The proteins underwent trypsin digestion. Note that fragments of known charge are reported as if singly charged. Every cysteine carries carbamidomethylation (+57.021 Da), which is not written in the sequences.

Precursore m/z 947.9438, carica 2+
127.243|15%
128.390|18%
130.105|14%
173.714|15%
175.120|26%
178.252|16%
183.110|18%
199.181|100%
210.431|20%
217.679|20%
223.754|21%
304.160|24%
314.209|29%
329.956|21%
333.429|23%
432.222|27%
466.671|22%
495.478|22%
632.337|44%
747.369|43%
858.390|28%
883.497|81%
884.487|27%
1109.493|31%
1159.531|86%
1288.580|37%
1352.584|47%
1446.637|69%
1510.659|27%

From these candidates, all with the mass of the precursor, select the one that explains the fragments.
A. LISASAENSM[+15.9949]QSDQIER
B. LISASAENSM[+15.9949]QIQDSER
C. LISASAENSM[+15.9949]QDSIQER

The answer is C. b and y ions that find a matching peak: 7 for A, 7 for B and 9 for C.

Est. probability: 0.99
Annotation: 199.181 = a2, 1159.531 = y10-CH4SO, 1446.637 = b14-NH3, 1352.584 = y11, 632.337 = y5, 747.369 = y6, 1288.580 = y11-CH4SO, 1109.493 = y9, 314.209 = b3, 858.390 = y7-NH3, 1510.659 = y13, 432.222 = y3, 175.120 = y1, 304.160 = y2